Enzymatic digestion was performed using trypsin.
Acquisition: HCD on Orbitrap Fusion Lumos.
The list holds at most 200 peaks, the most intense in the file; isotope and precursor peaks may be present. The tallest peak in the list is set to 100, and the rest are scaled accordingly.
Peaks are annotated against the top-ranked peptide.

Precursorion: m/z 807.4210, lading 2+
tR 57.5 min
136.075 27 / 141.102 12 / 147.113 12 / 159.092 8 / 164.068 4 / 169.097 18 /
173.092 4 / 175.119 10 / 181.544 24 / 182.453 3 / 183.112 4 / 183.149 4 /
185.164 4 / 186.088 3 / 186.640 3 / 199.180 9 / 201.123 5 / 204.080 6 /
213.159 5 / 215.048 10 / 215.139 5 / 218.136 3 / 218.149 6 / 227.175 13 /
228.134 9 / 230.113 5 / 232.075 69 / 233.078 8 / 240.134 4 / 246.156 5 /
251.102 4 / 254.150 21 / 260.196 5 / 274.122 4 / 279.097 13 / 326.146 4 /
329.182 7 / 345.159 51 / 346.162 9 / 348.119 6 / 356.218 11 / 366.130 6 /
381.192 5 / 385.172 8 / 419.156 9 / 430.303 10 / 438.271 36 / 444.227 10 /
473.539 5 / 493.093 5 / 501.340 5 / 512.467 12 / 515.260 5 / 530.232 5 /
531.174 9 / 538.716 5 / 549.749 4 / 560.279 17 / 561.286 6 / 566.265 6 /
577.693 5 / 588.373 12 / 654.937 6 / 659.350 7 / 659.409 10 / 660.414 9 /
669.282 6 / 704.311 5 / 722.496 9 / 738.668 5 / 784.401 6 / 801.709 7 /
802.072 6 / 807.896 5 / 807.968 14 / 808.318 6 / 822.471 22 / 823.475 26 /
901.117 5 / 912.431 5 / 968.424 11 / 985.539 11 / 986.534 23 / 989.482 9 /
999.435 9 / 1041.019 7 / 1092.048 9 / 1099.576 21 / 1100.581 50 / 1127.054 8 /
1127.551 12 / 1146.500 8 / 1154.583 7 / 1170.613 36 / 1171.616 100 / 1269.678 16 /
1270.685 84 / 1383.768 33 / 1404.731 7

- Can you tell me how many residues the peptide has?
  15 residues long.

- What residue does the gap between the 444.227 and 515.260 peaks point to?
  The match is alanine (A): gap 71.033, residue mass 71.037.

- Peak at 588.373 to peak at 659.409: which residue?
  They sit 71.036 apart, and that matches alanine (A) (residue mass 71.037).

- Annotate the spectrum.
  136.075 → imm Y
147.113 → y1
204.080 → a2
230.113 → int. ASA
232.075 → b2
233.078 → b2 13C
260.196 → y2
329.182 → int. SAGL
345.159 → b3
346.162 → b3 13C
430.303 → y4
444.227 → b4
501.340 → y5
515.260 → b5
588.373 → y6
659.409 → y7
822.471 → y8
985.539 → y9
1099.576 → y10
1170.613 → y11
1269.678 → y12

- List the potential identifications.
  AC[Carbamidomethyl]IVANYYASAGLLK
Est. probability: 0.99
Other candidates: n/a

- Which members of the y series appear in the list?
  y1, y2, y4, y5, y6, y7, y8, y9, y10, y11 and y12.

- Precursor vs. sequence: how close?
  m/z (calc) = 807.4214; error = -0.5 ppm.

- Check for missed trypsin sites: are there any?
  None.

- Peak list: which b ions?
  b2, b3, b4 and b5.